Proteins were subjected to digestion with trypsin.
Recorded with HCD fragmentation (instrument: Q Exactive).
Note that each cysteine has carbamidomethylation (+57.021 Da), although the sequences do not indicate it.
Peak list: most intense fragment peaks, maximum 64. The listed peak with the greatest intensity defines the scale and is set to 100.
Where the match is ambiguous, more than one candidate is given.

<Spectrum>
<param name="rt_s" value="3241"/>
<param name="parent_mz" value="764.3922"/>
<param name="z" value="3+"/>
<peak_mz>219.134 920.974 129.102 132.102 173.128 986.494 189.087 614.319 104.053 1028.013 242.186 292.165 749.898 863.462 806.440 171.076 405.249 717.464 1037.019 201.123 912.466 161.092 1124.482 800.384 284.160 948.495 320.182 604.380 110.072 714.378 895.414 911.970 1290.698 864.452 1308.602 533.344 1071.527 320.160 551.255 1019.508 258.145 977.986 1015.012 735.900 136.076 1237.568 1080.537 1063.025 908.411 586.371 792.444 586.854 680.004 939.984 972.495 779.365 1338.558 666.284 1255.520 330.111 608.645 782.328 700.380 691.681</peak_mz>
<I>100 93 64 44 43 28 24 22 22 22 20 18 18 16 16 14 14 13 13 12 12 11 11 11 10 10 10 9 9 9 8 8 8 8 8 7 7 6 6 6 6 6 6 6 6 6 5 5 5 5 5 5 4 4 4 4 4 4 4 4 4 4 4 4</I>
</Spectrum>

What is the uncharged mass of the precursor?
First m/z − 1.00728, then × 3: 2290.155 Da.

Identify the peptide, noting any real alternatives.
LKYKAISEELDHALNDMTSI
Conf.: 0.99
Not ruled out: none in contention

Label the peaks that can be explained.
132.102 = y1, 219.134 = y2, 320.182 = y3, 242.186 = b2, 405.249 = b3, 533.344 = b4, 604.380 = b5, 717.464 = b6, 1290.698 = b11, 714.378 = b12(2+), 749.898 = b13(2+), 806.440 = b14(2+), 863.462 = b15(2+), 920.974 = b16(2+), 986.494 = b17(2+), 1037.019 = b18(2+), 1080.537 = b19(2+), 201.123 = y2-H2O, 586.371 = b5-H2O, 911.970 = b16-H2O(2+), 912.466 = b16-NH3(2+), 977.986 = b17-NH3(2+), 1028.013 = b18-H2O(2+), 1071.527 = b19-H2O(2+), 161.092 = int. TS-CO, 171.076 = int. TS-H2O, 189.087 = int. TS, 292.165 = int. KY, 104.053 = Imm-M, 110.072 = Imm-H, 136.076 = Imm-Y